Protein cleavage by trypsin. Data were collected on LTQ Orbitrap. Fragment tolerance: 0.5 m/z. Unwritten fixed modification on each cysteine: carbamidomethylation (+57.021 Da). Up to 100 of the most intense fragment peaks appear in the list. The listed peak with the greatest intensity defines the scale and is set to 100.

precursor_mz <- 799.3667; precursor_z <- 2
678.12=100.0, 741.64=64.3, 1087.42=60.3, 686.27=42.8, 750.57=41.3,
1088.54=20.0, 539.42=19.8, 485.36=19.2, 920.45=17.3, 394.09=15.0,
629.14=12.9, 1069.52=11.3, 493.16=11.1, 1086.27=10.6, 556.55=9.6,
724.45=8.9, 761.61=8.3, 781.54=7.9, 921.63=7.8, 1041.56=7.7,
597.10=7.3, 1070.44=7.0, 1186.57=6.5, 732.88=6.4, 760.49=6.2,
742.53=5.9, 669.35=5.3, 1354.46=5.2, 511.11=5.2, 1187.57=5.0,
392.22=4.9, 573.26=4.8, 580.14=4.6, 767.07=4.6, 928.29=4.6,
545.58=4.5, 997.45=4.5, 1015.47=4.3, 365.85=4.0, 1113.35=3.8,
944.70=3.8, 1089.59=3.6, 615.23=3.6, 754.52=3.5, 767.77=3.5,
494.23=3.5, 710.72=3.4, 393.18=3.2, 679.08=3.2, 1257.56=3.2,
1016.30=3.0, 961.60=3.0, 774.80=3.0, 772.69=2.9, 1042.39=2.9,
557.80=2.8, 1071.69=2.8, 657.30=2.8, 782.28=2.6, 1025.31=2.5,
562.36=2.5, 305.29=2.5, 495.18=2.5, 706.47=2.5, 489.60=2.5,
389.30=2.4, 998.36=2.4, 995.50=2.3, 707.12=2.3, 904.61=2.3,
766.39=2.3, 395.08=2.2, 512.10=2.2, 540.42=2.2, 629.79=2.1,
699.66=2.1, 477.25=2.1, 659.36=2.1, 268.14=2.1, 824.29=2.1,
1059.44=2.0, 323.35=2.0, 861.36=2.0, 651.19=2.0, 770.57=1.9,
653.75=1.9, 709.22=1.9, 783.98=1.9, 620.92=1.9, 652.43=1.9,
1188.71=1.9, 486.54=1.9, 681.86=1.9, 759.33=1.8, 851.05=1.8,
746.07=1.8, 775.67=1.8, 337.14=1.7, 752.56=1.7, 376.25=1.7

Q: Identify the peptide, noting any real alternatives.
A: ENPAVS(ph)PNGIFSSAK
Conf.: confident, 99%
Runners-up: none close

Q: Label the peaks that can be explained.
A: 678.12 [b6] | 1087.42 [y10] | 686.27 [y14-H3PO4(2+)] | 750.57 [precursor-H3PO4(2+)] | 539.42 [y5] | 920.45 [y9] | 394.09 [b4-H2O] | 629.14 [y12(2+) or y13-H3PO4(2+)] | 1069.52 [y10-H2O] | 493.16 [b5-H2O] | 921.63 [y9 M+1] | 1186.57 [y11] | 1187.57 [y11 M+1] | 392.22 [y4] | 928.29 [b9-H2O] | 679.08 [b6 M+1] | 1257.56 [y12] | 305.29 [y3] | 540.42 [y5 M+1] | 1059.44 [b10] | 861.36 [a8]

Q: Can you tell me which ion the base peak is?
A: The signal at m/z 678.12 is annotated b6: the first 6 residues (ENPAVS), charge 1+.

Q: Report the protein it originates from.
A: Protein NTM1-like 9 (NTL9, F4JN35), residues 298 to 312 (not unique: other genes encoding it, 1).